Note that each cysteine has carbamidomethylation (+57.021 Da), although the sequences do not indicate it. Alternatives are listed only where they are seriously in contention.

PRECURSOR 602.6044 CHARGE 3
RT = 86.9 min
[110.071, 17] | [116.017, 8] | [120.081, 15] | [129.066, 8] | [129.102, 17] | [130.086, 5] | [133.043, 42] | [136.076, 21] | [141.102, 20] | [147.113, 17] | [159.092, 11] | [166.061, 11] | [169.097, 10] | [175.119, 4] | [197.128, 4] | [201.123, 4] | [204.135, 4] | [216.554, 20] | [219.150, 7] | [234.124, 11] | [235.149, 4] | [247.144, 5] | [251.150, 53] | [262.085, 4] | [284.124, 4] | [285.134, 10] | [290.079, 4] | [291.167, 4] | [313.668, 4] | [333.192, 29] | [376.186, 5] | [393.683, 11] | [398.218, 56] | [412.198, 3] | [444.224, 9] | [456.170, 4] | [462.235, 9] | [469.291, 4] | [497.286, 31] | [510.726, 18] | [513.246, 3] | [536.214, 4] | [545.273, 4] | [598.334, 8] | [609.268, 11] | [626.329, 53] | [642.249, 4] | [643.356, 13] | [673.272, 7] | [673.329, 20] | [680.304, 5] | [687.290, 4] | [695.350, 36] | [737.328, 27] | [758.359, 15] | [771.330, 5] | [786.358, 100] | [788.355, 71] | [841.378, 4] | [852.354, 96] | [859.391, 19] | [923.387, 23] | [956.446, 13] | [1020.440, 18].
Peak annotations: y1 +K 147.11; y2 +W 333.19; y3 +E 462.24; y4 +M[Oxidation] 609.27; y5 +A 680.30; y6 +G 737.33; y7 +N[Deamidated] 852.35; y8 +A 923.39; y9 +P 1020.44; y9^2+ 510.73; b2 +IH 251.15; b3 +F 398.22; b4 +V 497.29; b5 +E 626.33; b5^2+ 313.67; b6 +C 786.36; b6^2+ 393.68; y1-H2O 129.10; y1-NH3 130.09; y3-H2O 444.22; y4-CH4SO 545.27; y6-CH4SO 673.33; y7-CH4SO 788.36; y8-CH4SO 859.39; y9-CH4SO 956.45; a4 469.29; a5 598.33; a6 758.36; int GA 129.07; int PA-CO 141.10; int PA 169.10; int FV-CO 219.15; int FV 247.14; int EC-CO 262.09; int PAN[Deamidated] 284.12; int HF 285.13; int EC 290.08; int FVE 376.19; int HFVE 513.25; int FVEC 536.21; imm H 110.07; imm F 120.08; imm C(cam) 133.04; imm W 159.09
Possible peptides:
#1 IHFVECPAN[Deamidated]GAM[Oxidation]EWK, probability 99%
PTMs: deamidation on N9 and oxidation on M12 | Formula: C80H116N20O24S2 | Error: +0.1 ppm | Intensity explained: 84% | Bond coverage: 13 of 14 | Measured neutral mass: 1804.791 Da | Order taken from the database: I1-H2

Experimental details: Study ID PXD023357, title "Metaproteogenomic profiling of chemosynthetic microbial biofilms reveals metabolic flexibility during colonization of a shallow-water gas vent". Conditions of this sample: organism: microbial mat metagenome (Epsilon- and Gammaproteobacteria); material: filamentous microbial biofilm; setting: shallow-water marine gas vent, about 3 m depth; extract: total protein, Laemmli buffer and urea, in-gel trypsin digest; method: label-free nanoLC-MS/MS, C18, Q Exactive HF, data-dependent acquisition. For digestion, trypsin was used.